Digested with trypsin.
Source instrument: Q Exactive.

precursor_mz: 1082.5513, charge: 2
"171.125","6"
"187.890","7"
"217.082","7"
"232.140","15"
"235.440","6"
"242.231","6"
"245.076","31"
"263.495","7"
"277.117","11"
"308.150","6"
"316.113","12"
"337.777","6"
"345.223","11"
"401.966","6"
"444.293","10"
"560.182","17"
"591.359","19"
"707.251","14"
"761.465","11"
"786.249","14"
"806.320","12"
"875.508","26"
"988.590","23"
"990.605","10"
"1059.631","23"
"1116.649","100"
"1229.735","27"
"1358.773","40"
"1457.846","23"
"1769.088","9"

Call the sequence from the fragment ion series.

The precursor appears at m/z 1082.5513 with charge 2+; its neutral mass is 2163.088 Da.

Reading from the C-terminal end, the y series starts at water plus a proton (19.018):
y2 232.140: +213.122 = a gap (could be G + R, or N + V, in either order)
y3 345.223: +113.083 = L/I
y4 444.293: +99.070 = V
y5 591.359: +147.066 = F
y7 761.465: +170.106 = a gap (could be A + V, or G + L/I, in either order)
y8 875.508: +114.043 = N
y9 988.590: +113.082 = L/I
y10 1059.631: +71.041 = A
y11 1116.649: +57.018 = G
y12 1229.735: +113.086 = L/I
y13 1358.773: +129.038 = E
y14 1457.846: +99.073 = V
Whole peptide (MH+) minus the last y ion: 706.25 = a gap of unknown composition

b-ion ladder, read starting at the N-terminus, from a single proton (1.007):
b2 245.076: +244.069 = a gap (could be D + E, or M(+15.99) + P, in either order)
b3 316.113: +71.037 = A
b5 560.182: +244.069 = a gap (could be D + E, or M(+15.99) + P, in either order)
b6 707.251: +147.069 = F
b7 806.320: +99.069 = V

Reading, N- to C-terminus: <gap 244.069>A<gap 244.069>FVELGALN<gap 170.106>FVL<gap 213.122> (unresolved stretches are given as masses). Any L could be I.

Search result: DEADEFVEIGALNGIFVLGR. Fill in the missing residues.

244.069 Da is DE, whose residues add up to 244.070.
244.069 Da is DE, whose residues add up to 244.070.
170.106 Da is GI, whose residues add up to 170.106.
213.122 Da is GR, whose residues add up to 213.123.
Calculated mass 2163.085 Da; observed 2163.088 Da.

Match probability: 0.99
Peak annotations:
  217.082 a(2)+
  232.140 y(2)+
  245.076 b(2)+
  277.117 internal EF
  316.113 b(3)+
  345.223 y(3)+
  444.293 y(4)+
  560.182 b(5)+
  591.359 y(5)+
  707.251 b(6)+
  761.465 y(7)+
  806.320 b(7)+
  875.508 y(8)+
  988.590 y(9)+
  1059.631 y(10)+
  1116.649 y(11)+
  1229.735 y(12)+
  1358.773 y(13)+
  1457.846 y(14)+